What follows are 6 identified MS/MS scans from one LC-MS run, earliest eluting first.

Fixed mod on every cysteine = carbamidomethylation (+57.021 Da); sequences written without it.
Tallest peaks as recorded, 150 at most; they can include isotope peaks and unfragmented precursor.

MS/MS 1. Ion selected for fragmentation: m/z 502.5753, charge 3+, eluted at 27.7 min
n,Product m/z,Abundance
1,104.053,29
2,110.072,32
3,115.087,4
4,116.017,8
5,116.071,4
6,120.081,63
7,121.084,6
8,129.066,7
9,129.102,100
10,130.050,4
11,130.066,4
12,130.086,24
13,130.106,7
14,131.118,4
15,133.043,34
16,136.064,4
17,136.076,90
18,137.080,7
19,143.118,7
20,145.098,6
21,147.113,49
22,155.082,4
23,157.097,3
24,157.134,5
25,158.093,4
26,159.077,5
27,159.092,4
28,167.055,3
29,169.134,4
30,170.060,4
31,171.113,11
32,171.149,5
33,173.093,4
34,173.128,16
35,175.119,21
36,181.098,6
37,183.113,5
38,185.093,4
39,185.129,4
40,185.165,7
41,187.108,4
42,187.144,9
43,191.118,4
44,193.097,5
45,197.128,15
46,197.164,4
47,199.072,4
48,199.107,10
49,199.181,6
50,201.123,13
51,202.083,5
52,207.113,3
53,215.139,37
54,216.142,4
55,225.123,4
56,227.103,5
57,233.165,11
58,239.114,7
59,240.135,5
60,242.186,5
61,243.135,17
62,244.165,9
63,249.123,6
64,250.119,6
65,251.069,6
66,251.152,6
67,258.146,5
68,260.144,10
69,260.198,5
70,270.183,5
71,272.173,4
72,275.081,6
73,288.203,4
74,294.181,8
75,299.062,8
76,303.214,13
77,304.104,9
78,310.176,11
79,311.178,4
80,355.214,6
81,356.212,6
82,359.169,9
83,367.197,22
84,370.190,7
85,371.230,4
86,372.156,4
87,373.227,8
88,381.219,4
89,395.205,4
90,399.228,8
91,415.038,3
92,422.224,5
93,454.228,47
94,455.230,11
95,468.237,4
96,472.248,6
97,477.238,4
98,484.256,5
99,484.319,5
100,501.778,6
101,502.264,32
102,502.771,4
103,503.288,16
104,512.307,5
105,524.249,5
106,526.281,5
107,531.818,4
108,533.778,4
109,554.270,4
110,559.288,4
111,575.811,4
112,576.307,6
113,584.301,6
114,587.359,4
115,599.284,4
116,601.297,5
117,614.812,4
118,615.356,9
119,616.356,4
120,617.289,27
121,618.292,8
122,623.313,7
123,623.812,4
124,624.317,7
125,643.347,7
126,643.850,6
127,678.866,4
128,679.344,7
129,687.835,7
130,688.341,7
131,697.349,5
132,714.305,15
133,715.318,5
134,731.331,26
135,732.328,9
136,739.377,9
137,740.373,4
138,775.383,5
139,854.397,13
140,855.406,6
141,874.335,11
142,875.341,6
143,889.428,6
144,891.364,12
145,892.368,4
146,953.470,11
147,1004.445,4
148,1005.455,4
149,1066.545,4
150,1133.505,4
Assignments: 147.11 (y1); 310.18 (y2); 367.20 (y3); 454.23 (y4); 617.29 (y5); 731.33 (y6); 891.36 (y7); 1004.45 (y8); 687.84 (y11(2+)); 260.14 (b2); 373.23 (b3); 615.36 (b5); 775.38 (b6); 889.43 (b7); 129.10 (y1-18); 130.09 (y1-17); 599.28 (y5-18); 714.31 (y6-17); 874.34 (y7-17); 355.21 (b3-18); 484.26 (b4-18); 587.36 (a5); 371.23 (KLE internal); 104.05 (M immonium); 133.04 (C(cam) immonium); 136.08 (Y immonium); 137.08 (Y immonium M+1); 311.18 (y2 M+1); 455.23 (y4 M+1); 616.36 (b5 M+1); 618.29 (y5 M+1); 688.34 (y11(2+) M+1); 732.33 (y6 M+1); 875.34 (y7-17 M+1); 892.37 (y7 M+1); 1005.46 (y8 M+1)
Proposed peptide: MKLELCNYSGYK - 99%
PTMs: only the fixed ones
Elemental formula: C66H104N16O20S2
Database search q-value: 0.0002
Likely also present: EIPTIVDYGTDKR, charge 3, m/z 502.93; its peaks: 175.12 (y1); 243.14 (b2); 303.21 (y2); 576.31 (y5); 739.38 (y6); 854.40 (y7); 953.47 (y8); 1066.55 (y9)

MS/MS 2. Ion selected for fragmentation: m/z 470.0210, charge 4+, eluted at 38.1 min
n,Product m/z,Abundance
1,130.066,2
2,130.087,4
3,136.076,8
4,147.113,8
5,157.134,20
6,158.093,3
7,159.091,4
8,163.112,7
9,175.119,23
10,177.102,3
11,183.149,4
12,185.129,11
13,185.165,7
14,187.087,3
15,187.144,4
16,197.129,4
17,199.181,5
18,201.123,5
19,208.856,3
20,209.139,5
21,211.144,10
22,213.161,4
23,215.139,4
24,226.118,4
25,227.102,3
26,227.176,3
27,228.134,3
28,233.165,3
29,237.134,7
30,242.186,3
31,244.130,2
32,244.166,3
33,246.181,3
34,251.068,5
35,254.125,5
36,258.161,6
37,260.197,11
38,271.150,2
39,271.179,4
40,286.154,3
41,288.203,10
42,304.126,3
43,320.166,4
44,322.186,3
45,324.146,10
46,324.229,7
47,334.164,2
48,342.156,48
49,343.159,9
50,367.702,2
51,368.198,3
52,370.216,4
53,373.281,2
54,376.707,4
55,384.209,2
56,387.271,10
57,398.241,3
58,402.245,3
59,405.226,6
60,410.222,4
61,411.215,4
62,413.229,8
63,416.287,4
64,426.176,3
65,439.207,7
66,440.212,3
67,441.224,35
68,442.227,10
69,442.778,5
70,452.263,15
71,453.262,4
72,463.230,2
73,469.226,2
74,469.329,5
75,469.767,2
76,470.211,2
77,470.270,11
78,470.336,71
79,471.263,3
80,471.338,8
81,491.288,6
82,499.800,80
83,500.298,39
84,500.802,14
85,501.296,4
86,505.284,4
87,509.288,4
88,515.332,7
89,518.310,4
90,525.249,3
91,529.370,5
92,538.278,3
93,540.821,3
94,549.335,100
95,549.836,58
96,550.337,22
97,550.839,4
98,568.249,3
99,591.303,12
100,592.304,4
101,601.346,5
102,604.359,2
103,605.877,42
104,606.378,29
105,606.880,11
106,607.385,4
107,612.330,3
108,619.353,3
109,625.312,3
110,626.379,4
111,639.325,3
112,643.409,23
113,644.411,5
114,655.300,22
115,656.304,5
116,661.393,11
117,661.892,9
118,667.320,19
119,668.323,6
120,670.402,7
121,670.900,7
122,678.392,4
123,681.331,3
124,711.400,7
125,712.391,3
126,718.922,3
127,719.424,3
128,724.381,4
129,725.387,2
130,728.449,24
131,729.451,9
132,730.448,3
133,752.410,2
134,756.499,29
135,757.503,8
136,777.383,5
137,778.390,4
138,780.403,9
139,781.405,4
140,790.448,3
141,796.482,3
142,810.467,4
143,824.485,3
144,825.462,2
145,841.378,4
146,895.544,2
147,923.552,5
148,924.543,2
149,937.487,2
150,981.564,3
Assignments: 175.12 (y1); 288.20 (y2); 387.27 (y3); 728.45 (y6); 442.78 (y7(2+)); 499.80 (y8(2+)); 549.34 (y9(2+)); 605.88 (y10(2+)); 670.40 (y11(2+)); 718.92 (y12(2+)); 342.16 (b3); 441.22 (b4); 538.28 (b5); 667.32 (b6); 334.16 (b6(2+)); 780.40 (b7); 158.09 (y1-17); 271.18 (y2-17); 981.56 (y8-17); 491.29 (y8-17(2+)); 540.82 (y9-17(2+)); 661.39 (y11-18(2+)); 187.09 (b2-18); 324.15 (b3-18); 177.10 (a2); 413.23 (a4); 639.33 (a6); 752.41 (a7); 185.17 (LV-28 internal); 197.13 (VP internal); 209.14 (HV-28 internal); 213.16 (LV internal); 227.10 (PE internal); 237.13 (HV internal); 271.15 (NR internal); 463.23 (HVPE internal); 343.16 (b3 M+1); 442.23 (b4 M+1); 500.30 (y8(2+) M+1); 500.80 (y8(2+) M+2); 549.84 (y9(2+) M+1); 550.34 (y9(2+) M+2); 550.84 (y9(2+) M+3); 606.38 (y10(2+) M+1); 606.88 (y10(2+) M+2); 607.39 (y10(2+) M+3); 661.89 (y11-18(2+) M+1); 668.32 (b6 M+1); 670.90 (y11(2+) M+1); 719.42 (y12(2+) M+1); 729.45 (y6 M+1); 730.45 (y6 M+2); 781.41 (b7 M+1)
Proposed peptide: GFHVPELVNRPMLVLR - 99%
PTMs: none
Elemental formula: C86H141N25O20S
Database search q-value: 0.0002

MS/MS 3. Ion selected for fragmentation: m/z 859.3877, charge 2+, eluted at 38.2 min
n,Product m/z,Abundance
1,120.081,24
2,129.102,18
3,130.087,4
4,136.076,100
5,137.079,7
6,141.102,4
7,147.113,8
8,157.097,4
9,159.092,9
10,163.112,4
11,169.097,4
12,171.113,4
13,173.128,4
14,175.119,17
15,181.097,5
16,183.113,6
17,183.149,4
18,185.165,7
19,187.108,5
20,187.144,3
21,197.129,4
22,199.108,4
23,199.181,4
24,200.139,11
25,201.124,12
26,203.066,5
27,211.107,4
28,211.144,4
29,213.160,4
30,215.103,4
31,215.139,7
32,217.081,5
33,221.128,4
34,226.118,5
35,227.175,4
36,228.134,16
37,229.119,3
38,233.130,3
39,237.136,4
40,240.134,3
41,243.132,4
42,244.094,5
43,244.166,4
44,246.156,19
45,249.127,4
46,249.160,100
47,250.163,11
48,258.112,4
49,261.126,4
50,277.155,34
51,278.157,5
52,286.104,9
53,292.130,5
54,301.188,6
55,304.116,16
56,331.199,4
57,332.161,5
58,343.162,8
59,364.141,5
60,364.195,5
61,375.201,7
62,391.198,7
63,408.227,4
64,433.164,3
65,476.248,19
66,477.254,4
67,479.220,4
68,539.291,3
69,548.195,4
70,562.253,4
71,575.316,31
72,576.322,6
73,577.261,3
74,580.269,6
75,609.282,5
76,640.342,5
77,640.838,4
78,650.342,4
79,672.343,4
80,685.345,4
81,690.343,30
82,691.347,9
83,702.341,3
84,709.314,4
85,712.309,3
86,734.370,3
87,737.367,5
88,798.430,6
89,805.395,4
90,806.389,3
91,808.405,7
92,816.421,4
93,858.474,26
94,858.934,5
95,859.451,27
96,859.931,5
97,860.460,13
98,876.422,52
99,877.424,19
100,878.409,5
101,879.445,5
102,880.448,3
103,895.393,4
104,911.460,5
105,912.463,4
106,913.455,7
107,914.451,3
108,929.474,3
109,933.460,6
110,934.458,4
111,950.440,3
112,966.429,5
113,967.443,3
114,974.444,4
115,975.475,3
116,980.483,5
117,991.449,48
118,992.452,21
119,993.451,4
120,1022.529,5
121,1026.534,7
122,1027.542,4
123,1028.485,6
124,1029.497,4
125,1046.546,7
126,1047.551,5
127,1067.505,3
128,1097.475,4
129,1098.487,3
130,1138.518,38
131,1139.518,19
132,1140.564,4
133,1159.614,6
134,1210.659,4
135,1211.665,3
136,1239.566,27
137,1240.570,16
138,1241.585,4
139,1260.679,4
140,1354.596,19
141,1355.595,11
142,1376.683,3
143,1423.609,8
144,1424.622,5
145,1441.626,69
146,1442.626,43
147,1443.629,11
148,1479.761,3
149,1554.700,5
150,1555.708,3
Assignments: 175.12 (y1); 246.16 (y2); 375.20 (y3); 476.25 (y4); 575.32 (y5); 690.34 (y6); 876.42 (y7); 991.45 (y8); 1138.52 (y9); 1239.57 (y10); 1354.60 (y11); 1441.63 (y12); 1554.70 (y13); 277.16 (b2); 1423.61 (y12-18); 712.31 (y12-18(2+)); 562.25 (b5-18); 709.31 (b6-18); 249.16 (a2); 173.13 (LS-28 internal); 183.11 (LS-18 internal); 187.11 (DV-28 internal); 201.12 (LS internal); 203.07 (SD internal); 215.10 (DV internal); 217.08 (DT internal); 286.10 (SDT-18 internal); 304.12 (SDT internal); 120.08 (F immonium); 136.08 (Y immonium); 159.09 (W immonium); 137.08 (Y immonium M+1); 250.16 (a2 M+1); 278.16 (b2 M+1); 477.25 (y4 M+1); 576.32 (y5 M+1); 691.35 (y6 M+1); 877.42 (y7 M+1); 992.45 (y8 M+1); 993.45 (y8 M+2); 1139.52 (y9 M+1); 1240.57 (y10 M+1); 1355.60 (y11 M+1); 1424.62 (y12-18 M+1); 1442.63 (y12 M+1); 1443.63 (y12 M+2); 1555.71 (y13 M+1)
Proposed peptide: YLSDTFDWDVTEAR - 99%
PTMs: none
Elemental formula: C77H108N18O27
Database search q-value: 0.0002

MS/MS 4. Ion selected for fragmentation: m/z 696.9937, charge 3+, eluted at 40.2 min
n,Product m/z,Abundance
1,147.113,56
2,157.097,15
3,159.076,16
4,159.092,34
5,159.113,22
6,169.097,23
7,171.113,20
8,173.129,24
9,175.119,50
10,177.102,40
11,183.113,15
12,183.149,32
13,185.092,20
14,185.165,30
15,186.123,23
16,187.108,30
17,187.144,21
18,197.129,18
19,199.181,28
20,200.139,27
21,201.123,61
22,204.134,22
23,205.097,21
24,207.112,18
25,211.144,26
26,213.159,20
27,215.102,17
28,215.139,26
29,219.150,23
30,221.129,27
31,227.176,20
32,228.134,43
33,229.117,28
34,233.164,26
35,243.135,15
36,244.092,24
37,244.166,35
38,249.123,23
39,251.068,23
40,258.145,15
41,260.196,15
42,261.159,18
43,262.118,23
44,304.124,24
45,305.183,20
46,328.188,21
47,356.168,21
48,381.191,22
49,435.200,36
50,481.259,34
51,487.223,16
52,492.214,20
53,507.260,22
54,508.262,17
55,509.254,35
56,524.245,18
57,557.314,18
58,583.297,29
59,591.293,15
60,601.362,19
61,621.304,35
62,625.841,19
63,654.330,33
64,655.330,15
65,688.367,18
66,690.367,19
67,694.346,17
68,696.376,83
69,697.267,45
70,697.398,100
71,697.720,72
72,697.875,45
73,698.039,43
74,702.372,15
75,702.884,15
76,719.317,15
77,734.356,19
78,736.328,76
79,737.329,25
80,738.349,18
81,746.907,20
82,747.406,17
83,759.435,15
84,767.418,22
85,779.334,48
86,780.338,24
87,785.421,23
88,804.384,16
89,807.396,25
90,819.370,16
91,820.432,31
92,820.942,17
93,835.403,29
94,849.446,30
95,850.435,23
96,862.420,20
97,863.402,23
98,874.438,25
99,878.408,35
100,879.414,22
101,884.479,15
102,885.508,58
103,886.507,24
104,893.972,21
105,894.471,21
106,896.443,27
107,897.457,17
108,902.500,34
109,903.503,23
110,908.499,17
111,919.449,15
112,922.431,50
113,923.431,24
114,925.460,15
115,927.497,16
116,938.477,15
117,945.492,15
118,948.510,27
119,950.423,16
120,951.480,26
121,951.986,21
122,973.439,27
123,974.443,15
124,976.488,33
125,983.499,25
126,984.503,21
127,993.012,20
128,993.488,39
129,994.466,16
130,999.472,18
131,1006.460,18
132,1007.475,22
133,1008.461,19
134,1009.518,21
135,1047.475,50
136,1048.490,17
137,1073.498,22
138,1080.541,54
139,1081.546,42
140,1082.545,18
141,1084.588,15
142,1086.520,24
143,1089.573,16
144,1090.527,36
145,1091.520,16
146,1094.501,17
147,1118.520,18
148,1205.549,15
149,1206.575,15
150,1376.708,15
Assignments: 147.11 (y1); 435.20 (y3); 621.30 (y5); 736.33 (y6); 835.40 (y7); 922.43 (y8); 993.49 (y9); 1090.53 (y10); 1205.55 (y11); 205.10 (b2); 262.12 (b3); 999.47 (b9); 258.15 (y2-17); 719.32 (y6-17); 1073.50 (y10-17); 1007.48 (y18-18(2+)); 591.29 (b6-18); 738.35 (b7-18); 177.10 (a2); 737.33 (y6 M+1); 923.43 (y8 M+1)
Proposed peptide: GFGFVTFQDPASVDSVCQK - 99%
PTMs: only the fixed ones
Elemental formula: C93H137N23O30S
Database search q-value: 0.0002

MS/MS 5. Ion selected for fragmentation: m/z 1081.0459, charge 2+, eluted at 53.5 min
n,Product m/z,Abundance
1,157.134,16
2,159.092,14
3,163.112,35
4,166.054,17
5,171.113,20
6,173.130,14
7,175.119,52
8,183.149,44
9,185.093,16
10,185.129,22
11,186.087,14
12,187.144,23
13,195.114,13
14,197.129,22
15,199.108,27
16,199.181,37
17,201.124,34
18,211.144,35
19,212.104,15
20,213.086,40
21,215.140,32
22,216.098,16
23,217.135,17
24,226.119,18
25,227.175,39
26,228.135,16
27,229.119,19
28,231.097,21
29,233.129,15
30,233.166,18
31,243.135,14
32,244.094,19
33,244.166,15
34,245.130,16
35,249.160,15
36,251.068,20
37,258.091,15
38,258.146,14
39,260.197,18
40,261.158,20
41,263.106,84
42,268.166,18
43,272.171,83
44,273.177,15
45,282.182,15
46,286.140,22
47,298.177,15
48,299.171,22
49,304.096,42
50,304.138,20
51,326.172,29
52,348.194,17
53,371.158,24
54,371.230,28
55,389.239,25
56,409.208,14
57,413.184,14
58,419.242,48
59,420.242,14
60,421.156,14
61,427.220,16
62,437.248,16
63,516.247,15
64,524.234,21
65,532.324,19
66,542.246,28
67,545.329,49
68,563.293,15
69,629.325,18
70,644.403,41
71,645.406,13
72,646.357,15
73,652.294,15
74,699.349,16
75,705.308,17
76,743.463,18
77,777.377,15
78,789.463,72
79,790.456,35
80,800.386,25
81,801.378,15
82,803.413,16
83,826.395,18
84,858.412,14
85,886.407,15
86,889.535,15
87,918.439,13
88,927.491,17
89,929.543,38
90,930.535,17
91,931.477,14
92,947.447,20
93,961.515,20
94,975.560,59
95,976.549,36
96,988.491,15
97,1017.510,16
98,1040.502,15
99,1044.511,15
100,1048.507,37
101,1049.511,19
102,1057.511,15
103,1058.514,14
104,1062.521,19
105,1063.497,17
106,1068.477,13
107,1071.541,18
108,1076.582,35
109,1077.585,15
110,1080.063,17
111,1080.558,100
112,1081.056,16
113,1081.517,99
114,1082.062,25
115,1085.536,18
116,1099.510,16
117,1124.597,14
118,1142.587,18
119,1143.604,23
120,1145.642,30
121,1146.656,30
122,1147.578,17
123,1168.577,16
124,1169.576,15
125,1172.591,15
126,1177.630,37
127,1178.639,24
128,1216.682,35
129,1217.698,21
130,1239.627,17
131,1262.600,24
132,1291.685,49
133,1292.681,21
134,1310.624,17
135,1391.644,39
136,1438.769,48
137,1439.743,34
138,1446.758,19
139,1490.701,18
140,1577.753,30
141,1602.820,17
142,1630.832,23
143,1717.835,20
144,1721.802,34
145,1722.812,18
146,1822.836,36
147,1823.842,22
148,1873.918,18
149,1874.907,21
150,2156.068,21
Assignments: 260.20 (y2); 389.24 (y3); 545.33 (y5); 644.40 (y6); 743.46 (y7); 929.54 (y9); 1076.58 (y10); 1177.63 (y11); 1291.69 (y12); 646.36 (y12(2+)); 1438.77 (y13); 231.10 (b2); 371.23 (y3-18); 213.09 (b2-18); 326.17 (b3-18); 427.22 (b4-18); 542.25 (b5-18); 705.31 (b6-18); 645.41 (y6 M+1); 1077.59 (y10 M+1); 1178.64 (y11 M+1); 1292.68 (y12 M+1)
Proposed peptide: ETLTDYFNTFGEVVGVEIK - 90%
PTMs: none
Elemental formula: C99H149N21O33
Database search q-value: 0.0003

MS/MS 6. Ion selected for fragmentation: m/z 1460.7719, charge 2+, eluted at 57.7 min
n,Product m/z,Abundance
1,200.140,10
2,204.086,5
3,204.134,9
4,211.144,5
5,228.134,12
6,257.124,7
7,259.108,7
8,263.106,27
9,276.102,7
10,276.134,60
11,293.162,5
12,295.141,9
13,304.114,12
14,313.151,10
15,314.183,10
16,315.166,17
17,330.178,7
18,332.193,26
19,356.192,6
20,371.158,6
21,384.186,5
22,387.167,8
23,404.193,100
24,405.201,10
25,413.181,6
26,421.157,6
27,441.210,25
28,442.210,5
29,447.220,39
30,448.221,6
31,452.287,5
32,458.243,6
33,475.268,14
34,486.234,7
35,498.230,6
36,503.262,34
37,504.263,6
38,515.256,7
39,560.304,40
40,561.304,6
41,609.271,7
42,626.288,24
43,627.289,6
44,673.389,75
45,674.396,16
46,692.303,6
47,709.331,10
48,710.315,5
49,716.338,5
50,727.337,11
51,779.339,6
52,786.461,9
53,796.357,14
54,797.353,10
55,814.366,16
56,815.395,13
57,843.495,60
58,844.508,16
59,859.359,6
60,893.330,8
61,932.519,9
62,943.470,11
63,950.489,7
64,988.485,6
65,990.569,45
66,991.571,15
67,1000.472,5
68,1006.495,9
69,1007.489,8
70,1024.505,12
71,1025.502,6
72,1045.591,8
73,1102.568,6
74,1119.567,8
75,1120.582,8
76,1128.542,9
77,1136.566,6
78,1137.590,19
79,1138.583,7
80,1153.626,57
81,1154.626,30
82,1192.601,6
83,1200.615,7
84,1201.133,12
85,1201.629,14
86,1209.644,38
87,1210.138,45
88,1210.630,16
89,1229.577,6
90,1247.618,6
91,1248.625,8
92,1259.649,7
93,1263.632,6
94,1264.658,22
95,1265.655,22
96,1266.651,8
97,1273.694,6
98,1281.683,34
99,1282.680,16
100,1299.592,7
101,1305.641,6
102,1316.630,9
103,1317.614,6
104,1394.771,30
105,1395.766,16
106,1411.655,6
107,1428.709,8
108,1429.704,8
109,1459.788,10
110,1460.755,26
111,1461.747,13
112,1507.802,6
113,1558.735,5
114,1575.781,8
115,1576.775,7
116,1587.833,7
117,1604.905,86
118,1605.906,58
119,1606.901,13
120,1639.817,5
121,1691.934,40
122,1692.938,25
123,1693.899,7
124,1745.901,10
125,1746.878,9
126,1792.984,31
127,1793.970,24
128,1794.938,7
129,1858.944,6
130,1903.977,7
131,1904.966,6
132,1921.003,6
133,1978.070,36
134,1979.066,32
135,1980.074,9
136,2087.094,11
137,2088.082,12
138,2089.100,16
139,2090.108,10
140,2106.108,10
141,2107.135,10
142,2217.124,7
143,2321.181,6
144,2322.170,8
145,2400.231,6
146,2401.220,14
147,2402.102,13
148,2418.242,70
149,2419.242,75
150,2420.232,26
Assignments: 204.13 (y2); 332.19 (y3); 447.22 (y4); 560.30 (y5); 673.39 (y6); 843.50 (y8); 990.57 (y9); 1153.63 (y10); 1281.68 (y11); 1394.77 (y12); 1604.91 (y14); 1691.93 (y15); 1792.98 (y16); 1978.07 (y18); 2106.11 (y19); 2418.24 (y22); 1209.64 (y22(2+)); 276.13 (b2); 404.19 (b3); 503.26 (b4); 815.40 (b7); 943.47 (b8); 1000.47 (b9); 1128.54 (b10); 1229.58 (b11); 1316.63 (b12); 314.18 (y3-18); 315.17 (y3-17); 1264.66 (y11-17); 2400.23 (y22-18); 2401.22 (y22-17); 1201.13 (y22-17(2+)); 259.11 (b2-17); 387.17 (b3-17); 486.23 (b4-17); 1299.59 (b12-17); 475.27 (a4); 1460.76 (precursor(2+)); 200.14 (QV-28 internal); 211.14 (PL internal); 228.13 (QV internal); 257.12 (QQ internal); 295.14 (PSQ-18 internal); 313.15 (PSQ internal); 356.19 (QQV internal); 441.21 (PSQQ internal); 452.29 (PLLQ internal); 498.23 (PSQQG internal); 626.29 (PSQQGQ internal); 442.21 (PSQQ internal M+1); 448.22 (y4 M+1); 504.26 (b4 M+1); 561.30 (y5 M+1); 627.29 (PSQQGQ internal M+1); 674.40 (y6 M+1); 991.57 (y9 M+1); 1154.63 (y10 M+1); 1201.63 (y22-17(2+) M+1); 1210.14 (y22(2+) M+1); 1210.63 (y22(2+) M+2); 1265.66 (y11-17 M+1); 1266.65 (y11-17 M+2); 1282.68 (y11 M+1); 1395.77 (y12 M+1); 1605.91 (y14 M+1); 1606.90 (y14 M+2); 1692.94 (y15 M+1); 1979.07 (y18 M+1); 1980.07 (y18 M+2); 2419.24 (y22 M+1); 2420.23 (y22 M+2)
Proposed peptide: FQQVPSQQGQTSPLLQYFGILLDQGK - 90%
PTMs: none
Elemental formula: C133H206N34O40
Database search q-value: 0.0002

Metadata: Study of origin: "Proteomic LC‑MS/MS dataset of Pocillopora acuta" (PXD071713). Sample organism: Pocillopora acuta. Pools of 10 larvae extracted with TFA and neutralised with Tris, reduced (TCEP), alkylated (chloroacetamide), trypsin-digested and C18-desalted. NanoLC on CSH C18 with a 45 min gradient, Q Exactive HF, positive ESI, Top20 DDA. Conditions of this sample: material: whole larvae (pool of 10); time: stage 4 settler. Protein cleavage by trypsin. Note that the data were acquired on Q Exactive HF with HCD fragmentation.